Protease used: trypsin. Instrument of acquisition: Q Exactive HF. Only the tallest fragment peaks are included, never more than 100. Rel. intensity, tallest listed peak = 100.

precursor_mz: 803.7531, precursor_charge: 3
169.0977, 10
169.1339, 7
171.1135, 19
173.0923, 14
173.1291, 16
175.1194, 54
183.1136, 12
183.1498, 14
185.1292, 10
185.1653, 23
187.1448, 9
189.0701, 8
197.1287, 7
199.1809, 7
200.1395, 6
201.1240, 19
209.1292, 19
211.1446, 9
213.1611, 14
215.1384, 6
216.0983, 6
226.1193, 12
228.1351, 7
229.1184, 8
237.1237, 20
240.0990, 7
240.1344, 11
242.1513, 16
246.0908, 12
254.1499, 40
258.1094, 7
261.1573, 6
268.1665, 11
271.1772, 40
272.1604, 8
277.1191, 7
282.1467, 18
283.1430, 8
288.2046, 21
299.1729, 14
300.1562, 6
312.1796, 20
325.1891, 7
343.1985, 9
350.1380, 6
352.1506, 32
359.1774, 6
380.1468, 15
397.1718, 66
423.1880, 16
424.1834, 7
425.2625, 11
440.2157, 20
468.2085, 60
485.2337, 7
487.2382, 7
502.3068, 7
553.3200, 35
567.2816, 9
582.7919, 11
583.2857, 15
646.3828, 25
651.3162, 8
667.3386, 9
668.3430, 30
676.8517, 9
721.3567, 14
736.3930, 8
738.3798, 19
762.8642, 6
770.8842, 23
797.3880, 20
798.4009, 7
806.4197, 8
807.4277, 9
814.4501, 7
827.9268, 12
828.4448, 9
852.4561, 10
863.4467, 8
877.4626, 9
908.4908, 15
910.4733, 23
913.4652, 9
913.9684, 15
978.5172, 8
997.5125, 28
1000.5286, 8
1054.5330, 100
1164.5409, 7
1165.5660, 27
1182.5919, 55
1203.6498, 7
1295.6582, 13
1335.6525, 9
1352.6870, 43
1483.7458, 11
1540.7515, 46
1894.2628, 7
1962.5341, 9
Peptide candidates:
1. (+57.02)-QLDAVTAIGMGLQGSLEDQLHR (confidence 0.35)
Neutral mass: 2408.237 Da
Fragment annotation:
1054.5330  y9+
397.1718  b3-NH3+
468.2085  b4-NH3+
1182.5919  y10+
175.1194  y1+
1540.7515  y14+
1352.6870  y12+
254.1499  internal AVT-H2O
271.1772  a2+
553.3200  y4+
668.3430  y5+
997.5125  y8+
1165.5660  y10-NH3+
910.4733  y7+
770.8842  y14++
312.1796  y2+
797.3880  y6+
738.3798  b7-H2O+
201.1240  internal VT
171.1135  internal AV
282.1467  b2-NH3+
242.1513  internal LQ
173.1291  internal VT-CO
913.9684  y17++ 13C
908.4908  b9-H2O+
583.2857  y10-NH3++
299.1729  b2+
173.0923  internal TA
1295.6582  y11+
183.1136  internal VT-H2O
246.0908  internal GMG
582.7919  y10-H2O++
425.2625  y3+
1483.7458  y13+
852.4561  b8-NH3+
185.1292  internal AI
343.1985  internal AVTA
667.3386  b6-H2O+
1335.6525  y12-NH3+
676.8517  y12++
913.4652  y17++
567.2816  b5-NH3+
229.1184  internal LD
651.3162  y5-NH3+
189.0701  internal GM
272.1604  internal AVT
485.2337  b4+
359.1774  internal IGMG
300.1562  internal LDA